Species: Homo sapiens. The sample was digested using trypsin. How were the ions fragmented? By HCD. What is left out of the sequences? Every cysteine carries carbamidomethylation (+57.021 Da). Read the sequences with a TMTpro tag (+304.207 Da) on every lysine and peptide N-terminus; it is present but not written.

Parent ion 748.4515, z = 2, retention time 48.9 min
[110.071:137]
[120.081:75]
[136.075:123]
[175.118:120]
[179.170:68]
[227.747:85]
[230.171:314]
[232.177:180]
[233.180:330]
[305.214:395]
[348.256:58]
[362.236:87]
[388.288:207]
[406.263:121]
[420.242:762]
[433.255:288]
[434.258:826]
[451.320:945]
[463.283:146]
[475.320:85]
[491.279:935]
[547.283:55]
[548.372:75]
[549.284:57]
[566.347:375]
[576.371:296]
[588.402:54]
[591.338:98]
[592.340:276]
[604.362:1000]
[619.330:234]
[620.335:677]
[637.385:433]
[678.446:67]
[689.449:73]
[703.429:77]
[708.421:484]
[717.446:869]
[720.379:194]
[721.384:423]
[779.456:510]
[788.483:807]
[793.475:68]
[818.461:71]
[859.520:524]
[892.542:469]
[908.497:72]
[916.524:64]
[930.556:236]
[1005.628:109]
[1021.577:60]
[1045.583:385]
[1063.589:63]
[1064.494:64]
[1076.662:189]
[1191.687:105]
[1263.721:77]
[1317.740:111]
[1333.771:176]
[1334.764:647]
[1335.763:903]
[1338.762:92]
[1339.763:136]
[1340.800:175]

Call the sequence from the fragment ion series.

The precursor at m/z 748.4515 with charge 2+ has a neutral mass of 1494.888 Da.

From a start of water plus a proton (19.018), the y ions read from the C-terminal end:
y1 451.320: +432.302 = K(+304.21)
y2 566.347: +115.027 = D
y3 637.385: +71.038 = A
y4 708.421: +71.036 = A
y5 779.456: +71.035 = A
y6 892.542: +113.086 = L/I
y7 1005.628: +113.086 = L/I
y8 1076.662: +71.034 = A
Subtracting the last y ion from MH+: 419.23 = D with the terminal +304.21

b ladder, read from the N-terminal end, beginning with a proton (1.007):
b1 420.242: +419.235 = D with the terminal +304.21
b2 491.279: +71.037 = A
b3 604.362: +113.083 = L/I
b4 717.446: +113.084 = L/I
b5 788.483: +71.037 = A
b6 859.520: +71.037 = A
b7 930.556: +71.036 = A
b8 1045.583: +115.027 = D
What is left from the last b ion to MH+ less water: 432.30 = K(+304.21)

Peptide: DAILAAADK | calculated mass: 1494.890 Da. Telling L from I takes more than these masses.

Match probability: 99%
Ion assignments:
604.362 → b3
451.320 → y1
491.279 → b2
717.446 → b4
788.483 → b5
420.242 → b1
859.520 → b6
779.456 → y5
708.421 → y4
892.542 → y6
637.385 → y3
305.214 → intact tag
1045.583 → b8
566.347 → y2
576.371 → a3
930.556 → b7
1076.662 → y8
463.283 → a2
1005.628 → y7
689.449 → a4